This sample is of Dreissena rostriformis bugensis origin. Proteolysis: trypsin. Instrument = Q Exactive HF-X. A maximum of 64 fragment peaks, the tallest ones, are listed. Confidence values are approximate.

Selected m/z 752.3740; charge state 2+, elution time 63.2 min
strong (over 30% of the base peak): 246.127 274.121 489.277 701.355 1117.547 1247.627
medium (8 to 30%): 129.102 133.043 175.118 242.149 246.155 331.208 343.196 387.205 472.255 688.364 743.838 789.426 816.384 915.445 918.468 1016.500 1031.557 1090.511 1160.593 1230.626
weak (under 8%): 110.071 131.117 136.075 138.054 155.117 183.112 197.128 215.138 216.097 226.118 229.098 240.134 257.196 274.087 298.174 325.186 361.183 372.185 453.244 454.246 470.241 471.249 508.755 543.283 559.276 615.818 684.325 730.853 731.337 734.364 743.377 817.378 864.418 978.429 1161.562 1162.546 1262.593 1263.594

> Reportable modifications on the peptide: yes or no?
Yes. Reportable: carbamidomethylation on C1.

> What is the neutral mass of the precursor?
Using (m/z − 1.00728) × 2, the mass is 1502.733 Da.

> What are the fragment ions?
175.118 [y1+ +R], 361.183 [y3+ +GE], 489.277 [y4+ +K], 701.355 [y6+ +PD], 816.384 [y7+ +D], 915.445 [y8+ +V], 1016.500 [y9+ +T], 508.755 [y9++], 1117.547 [y10+ +T], 559.276 [y10++], 1230.626 [y11+ +L], 615.818 [y11++], 274.121 [b2+ +C[Carbamidomethyl]L], 387.205 [b3+ +L], 688.364 [b6+ +TTV], 472.255 [y4-NH3+], 684.325 [y6-NH3+], 470.241 [b4-H2O+], 133.043 [a1+], 246.127 [a2+], 743.377 [precursor-H2O++], 197.128 [internal LT-H2O], 215.138 [internal LT]

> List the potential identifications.
C[Carbamidomethyl]LLTTVDPDKGER
Certainty: 99%